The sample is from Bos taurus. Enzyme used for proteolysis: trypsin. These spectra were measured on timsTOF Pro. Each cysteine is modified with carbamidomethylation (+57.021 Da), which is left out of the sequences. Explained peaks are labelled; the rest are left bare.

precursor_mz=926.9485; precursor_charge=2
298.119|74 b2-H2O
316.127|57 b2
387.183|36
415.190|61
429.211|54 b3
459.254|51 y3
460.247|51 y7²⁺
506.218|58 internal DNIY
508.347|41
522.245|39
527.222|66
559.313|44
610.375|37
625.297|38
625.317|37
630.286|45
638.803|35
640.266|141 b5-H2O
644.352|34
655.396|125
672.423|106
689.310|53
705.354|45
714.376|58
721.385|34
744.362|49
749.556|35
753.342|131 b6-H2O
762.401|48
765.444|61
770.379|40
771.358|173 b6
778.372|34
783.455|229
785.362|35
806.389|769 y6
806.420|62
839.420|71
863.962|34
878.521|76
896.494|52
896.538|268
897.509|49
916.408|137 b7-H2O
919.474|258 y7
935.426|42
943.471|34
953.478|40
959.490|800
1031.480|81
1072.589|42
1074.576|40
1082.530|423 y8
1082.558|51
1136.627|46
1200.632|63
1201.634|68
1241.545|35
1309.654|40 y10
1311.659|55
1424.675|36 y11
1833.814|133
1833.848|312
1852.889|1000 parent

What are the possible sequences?
EWIDNIYLPSYHFR - very strong, 99%